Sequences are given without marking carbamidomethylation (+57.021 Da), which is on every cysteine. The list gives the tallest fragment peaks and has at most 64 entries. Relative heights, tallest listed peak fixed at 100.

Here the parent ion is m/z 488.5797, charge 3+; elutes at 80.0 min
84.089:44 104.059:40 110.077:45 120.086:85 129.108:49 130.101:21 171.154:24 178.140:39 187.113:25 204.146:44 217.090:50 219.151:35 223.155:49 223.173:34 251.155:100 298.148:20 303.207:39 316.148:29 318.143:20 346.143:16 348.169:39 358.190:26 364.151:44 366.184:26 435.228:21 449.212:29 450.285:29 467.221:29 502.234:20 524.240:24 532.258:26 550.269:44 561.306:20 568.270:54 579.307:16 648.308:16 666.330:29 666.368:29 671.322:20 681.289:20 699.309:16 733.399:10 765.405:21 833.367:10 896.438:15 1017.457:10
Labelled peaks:
- 303.207: y(3)
- 450.285: y(4)
- 579.307: y(5)
- 666.330: y(6)
- 765.405: y(7)
- 896.438: y(8)
- 251.155: b(2)
- 366.184: b(3)
- 467.221: b(4)
- 568.270: b(5)
- 699.309: b(6)
- 187.113: y(2)-NH3
- 561.306: y(5)-H2O
- 648.308: y(6)-H2O
- 348.169: b(3)-H2O
- 449.212: b(4)-H2O
- 550.269: b(5)-H2O
- 681.289: b(6)-H2O
- 223.155: a(2)
- 671.322: a(6)
- 316.148: int VSE
- 318.143: int MVS
- 346.143: int SEF-H2O
- 364.151: int SEF
Likeliest peptide: HLDTTMVSEFVGK
Confidence in the match: secure
Calculated monoisotopic mass: 1462.7126 Da | Precursor error: +3.2 ppm | Matched intensity: 51% | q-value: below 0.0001 | From protein: Putative methylthiotransferase HP_0285 (HP_0285, P56130) | Residues: 121-133 | Taxon: Helicobacter pylori | Precursor neutral mass: 1462.717 Da

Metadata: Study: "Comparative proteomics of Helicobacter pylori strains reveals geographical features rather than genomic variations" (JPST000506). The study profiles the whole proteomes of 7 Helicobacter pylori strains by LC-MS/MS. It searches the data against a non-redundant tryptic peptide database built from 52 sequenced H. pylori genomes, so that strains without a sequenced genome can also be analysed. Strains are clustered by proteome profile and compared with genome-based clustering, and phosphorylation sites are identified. Recorded for this sample: organism: Helicobacter pylori. Proteins were proteolysed with trypsin.